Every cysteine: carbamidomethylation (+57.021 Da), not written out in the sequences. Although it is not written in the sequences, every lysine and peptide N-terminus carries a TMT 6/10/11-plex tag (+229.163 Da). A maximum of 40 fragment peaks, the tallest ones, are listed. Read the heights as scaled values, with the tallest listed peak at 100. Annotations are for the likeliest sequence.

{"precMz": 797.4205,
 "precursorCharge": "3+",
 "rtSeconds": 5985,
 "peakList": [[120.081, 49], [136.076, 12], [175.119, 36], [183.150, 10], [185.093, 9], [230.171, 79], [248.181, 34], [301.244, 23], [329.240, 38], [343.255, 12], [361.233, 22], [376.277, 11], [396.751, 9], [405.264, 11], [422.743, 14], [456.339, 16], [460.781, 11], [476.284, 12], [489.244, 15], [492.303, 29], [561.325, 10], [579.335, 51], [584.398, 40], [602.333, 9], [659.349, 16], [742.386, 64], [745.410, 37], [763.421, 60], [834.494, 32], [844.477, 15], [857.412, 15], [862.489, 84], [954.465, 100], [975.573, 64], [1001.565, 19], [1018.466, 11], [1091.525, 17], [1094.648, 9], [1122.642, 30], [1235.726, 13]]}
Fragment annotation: b(6) at 862.489 | whole tag at 230.171 | b(7) at 975.573 | b(5) at 763.421 | b(3) at 579.335 | imm(F) at 120.081 | b(1) at 329.240 | b(5)-H2O at 745.410 | y(1) at 175.119 | a(6) at 834.494 | b(8) at 1122.642 | b(2) at 492.303 | a(1) at 301.244 | y(11)-CH4SO at 1091.525 | y(7) at 659.349 | y(5) at 489.244 | b(6)-H2O at 844.477 | b(9) at 1235.726 | imm(Y) at 136.076 | y(10) at 1018.466 | b(3)-H2O at 561.325 | y(6) at 602.333 | a(8) at 1094.648 | internal SP at 185.093
Possible identities: {"VYSPSVLFLHPDM[+15.9949]GIGGAER": "99%"}
Modifications: oxidation on M13
Formula: C105[13C]4H169N26[15N]O31S
Precursor mass error: +3.9 ppm
Explained intensity: 65%
Bond coverage: 13 of 19
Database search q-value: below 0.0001
Organism: Mus musculus
Measured neutral mass: 2389.240 Da
Stretches of unproven order: P4-S5, P11-M13, G16-E19
Likely co-fragmented peptide: QLLGPDFGYVTR (2+), giving b(3) at 584.398 | y(6) at 742.386 | y(7) at 857.412 | y(8) at 954.465

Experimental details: The material is from Mus musculus. For digestion, trypsin was used. Mass spectrometer used: Orbitrap Fusion Lumos.